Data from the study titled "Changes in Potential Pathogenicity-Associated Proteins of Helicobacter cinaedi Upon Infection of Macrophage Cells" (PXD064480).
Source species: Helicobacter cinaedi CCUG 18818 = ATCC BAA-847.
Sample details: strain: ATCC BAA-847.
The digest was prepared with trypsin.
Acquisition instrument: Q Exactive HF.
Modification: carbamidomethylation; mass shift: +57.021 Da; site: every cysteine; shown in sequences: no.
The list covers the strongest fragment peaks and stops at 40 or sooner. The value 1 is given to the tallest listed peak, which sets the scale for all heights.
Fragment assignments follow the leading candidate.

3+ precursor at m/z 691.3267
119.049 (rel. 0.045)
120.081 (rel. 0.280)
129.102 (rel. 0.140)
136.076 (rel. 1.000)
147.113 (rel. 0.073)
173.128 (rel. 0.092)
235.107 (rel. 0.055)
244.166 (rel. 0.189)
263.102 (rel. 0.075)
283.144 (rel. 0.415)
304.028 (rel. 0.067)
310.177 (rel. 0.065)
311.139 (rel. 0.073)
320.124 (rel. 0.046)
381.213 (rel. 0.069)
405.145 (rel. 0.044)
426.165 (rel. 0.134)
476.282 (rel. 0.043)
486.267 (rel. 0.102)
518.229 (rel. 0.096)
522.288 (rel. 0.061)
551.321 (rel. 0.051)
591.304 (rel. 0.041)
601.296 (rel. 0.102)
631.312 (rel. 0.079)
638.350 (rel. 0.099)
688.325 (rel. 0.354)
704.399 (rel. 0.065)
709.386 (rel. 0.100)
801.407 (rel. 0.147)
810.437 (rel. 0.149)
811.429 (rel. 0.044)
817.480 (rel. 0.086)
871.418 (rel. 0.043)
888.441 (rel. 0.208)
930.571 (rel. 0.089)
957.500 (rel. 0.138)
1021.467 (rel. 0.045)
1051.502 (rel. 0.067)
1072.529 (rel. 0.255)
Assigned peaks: [(147.113, "y1"), (244.166, "y2"), (486.267, "y4"), (601.296, "y5"), (688.325, "y6"), (801.407, "y7"), (888.441, "y8"), (1051.502, "y9"), (405.145, "b4"), (518.229, "b5"), (631.312, "b6"), (1021.467, "b10"), (129.102, "y1-H2O"), (871.418, "y8-NH3"), (235.107, "internal-AY"), (263.102, "internal-FD"), (320.124, "internal-FDG"), (120.081, "imm F"), (136.076, "imm Y")]
Match: AGEM[Oxidation]LIFDGAYSLSDNQPK
Conf.: 0.99
Modifications: oxidation on M4
Calculated mass: 2070.9568 Da
Precursor error: +0.7 ppm
Share of listed intensity explained: 59%
Cleavages seen: 11 of 18
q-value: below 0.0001
From protein: Amidophosphoribosyltransferase (purF, A0AAI8MPA0)
Organism: Helicobacter cinaedi
Precursor neutral mass: 2070.958 Da
Another precursor seems to contribute: YFDFTASGLAYK, charge 2, m/z 691.84; its peaks: y2 310.177, b2 311.139, y3 381.213, b3 426.165, y5 551.321, y6 638.350, y7 709.386, y8 810.437, y9 957.500, y10 1072.529